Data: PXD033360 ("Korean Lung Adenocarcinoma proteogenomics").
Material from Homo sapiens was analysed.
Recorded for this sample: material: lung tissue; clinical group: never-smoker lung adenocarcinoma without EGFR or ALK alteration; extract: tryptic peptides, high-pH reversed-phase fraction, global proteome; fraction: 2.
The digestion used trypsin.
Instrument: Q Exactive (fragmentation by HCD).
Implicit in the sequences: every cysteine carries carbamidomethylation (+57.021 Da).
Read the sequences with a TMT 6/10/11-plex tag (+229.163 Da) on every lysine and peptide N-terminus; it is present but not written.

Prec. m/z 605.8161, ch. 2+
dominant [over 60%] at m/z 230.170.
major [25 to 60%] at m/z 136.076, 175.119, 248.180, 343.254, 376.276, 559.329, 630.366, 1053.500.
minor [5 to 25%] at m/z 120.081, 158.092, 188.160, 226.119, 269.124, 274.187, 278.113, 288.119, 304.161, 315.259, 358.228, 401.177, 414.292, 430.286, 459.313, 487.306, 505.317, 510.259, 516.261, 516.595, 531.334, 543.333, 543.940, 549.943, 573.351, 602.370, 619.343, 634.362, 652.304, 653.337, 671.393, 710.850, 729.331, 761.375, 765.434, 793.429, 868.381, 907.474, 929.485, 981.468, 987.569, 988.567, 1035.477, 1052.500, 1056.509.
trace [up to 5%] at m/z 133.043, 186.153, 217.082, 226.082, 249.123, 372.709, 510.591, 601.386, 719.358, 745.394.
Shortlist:
- LSEAYNER (0.99)
PTMs: only the fixed ones; Calculated monoisotopic mass: 1209.6193 Da; Precursor mass error: -1.3 ppm; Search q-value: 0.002; Source protein: O-phosphoseryl-tRNA(Sec) selenium transferase (SEPSECS, Q9HD40); Position in protein: 355-362; Organism: Homo sapiens; Order not shown by the fragments: none
Ion assignments:
  136.076 imm Y
  158.092 y1-NH3
  175.119 y1
  230.170 cleaved tag
  288.119 SEA internal
  304.161 y2
  315.259 a1
  343.254 b1
  401.177 y3-NH3
  430.286 b2
  531.334 a3
  559.329 b3
  602.370 a4
  630.366 b4
  652.304 y5
  765.434 a5
  793.429 b5
  868.381 y7
  907.474 b6